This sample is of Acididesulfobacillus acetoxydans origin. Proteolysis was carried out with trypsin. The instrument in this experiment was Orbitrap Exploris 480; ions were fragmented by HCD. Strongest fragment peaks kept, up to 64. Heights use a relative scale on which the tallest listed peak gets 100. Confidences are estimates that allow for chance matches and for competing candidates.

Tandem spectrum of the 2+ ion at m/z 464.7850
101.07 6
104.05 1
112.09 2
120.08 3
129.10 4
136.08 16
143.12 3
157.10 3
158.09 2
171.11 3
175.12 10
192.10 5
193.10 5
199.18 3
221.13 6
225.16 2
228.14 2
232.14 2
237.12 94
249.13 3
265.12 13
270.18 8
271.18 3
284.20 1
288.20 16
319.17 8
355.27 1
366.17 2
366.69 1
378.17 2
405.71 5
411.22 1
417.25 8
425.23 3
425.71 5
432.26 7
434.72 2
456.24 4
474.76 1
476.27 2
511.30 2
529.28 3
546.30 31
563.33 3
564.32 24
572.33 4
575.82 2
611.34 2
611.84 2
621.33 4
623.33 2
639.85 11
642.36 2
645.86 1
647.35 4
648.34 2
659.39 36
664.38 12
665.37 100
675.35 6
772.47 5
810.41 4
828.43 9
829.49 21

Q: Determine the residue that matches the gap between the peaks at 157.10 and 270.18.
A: The gap comes to 113.08. The residue that fits is leucine or isoleucine (L/I), residue mass 113.08.

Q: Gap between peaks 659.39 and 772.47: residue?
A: For a gap of 113.08, the match is leucine or isoleucine (L/I), with residue mass 113.08.

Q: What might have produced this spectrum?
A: VGILNLSGR
ID confidence: secure

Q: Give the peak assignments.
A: 112.09 (immonium R-NH3), 129.10 (a2), 157.10 (b2), 158.09 (y1-NH3), 175.12 (y1), 232.14 (y2), 270.18 (b3), 284.20 (int GIL), 319.17 (y3), 432.26 (y4), 529.28 (y5-NH3), 546.30 (y5), 642.36 (y6-NH3), 659.39 (y6), 772.47 (y7), 829.49 (y8)
Apparently also in the isolation window: TYTFELR, 2+, precursor 465.24. Ions: 265.12 (b2), 288.20 (y2), 366.17 (b3), 417.25 (y3), 564.32 (y4), 665.37 (y5), 828.43 (y6)